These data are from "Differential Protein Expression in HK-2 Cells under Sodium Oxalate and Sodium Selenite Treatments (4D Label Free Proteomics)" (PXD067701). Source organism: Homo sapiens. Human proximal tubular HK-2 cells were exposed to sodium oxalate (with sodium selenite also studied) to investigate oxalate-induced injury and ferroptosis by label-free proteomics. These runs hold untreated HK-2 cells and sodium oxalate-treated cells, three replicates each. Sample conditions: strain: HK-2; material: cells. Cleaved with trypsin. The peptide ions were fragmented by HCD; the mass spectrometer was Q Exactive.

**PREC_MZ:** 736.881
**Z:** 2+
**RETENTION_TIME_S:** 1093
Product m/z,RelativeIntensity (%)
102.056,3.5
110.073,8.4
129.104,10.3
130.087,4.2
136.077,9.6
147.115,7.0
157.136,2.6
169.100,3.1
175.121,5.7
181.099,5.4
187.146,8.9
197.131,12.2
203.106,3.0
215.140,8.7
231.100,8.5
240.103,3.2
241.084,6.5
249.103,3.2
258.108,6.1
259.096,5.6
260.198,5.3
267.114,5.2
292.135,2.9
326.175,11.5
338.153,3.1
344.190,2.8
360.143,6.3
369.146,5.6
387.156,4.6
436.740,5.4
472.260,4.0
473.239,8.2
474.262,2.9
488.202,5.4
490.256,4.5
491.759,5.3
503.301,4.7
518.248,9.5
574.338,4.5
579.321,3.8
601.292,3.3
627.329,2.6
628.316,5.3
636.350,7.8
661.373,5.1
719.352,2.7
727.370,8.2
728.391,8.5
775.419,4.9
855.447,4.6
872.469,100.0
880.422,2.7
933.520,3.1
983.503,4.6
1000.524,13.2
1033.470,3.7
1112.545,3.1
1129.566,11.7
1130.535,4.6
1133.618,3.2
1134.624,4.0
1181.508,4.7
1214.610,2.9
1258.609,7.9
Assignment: ITEEQPNSATNLR, 0.99
Mods: none | Calculated mass: 1471.7267 Da | Intensity explained: 63% | Cleavages seen: 9 of 12 | Protein: Protein ELYS (AHCTF1, Q8WYP5) | Protein positions: 569-581 | Neutral mass: 1471.747 Da | Residues the ladder does not order: I1-T2, T10-L12
Peaks accounted for:
y1: 175.121
y4: 503.301
y5: 574.338
y6: 661.373
y7: 775.419
y8: 872.469
y8 2+: 436.740
y9: 1000.524
y10: 1129.566
y11: 1258.609
b2: 215.140
b3: 344.190
b4: 473.239
b5: 601.292
y8-NH3: 855.447
y9-NH3: 983.503
y9-H2O 2+: 491.759
y10-NH3: 1112.545
b2-H2O: 197.131
b3-H2O: 326.175
a2: 187.146
int TE-CO: 203.106
int TE: 231.100
int EE-H2O: 241.084
int EE: 259.096
int TEE: 360.143
int EEQ-H2O: 369.146
int EEQ: 387.156
int TEEQ: 488.202
E immonium: 102.056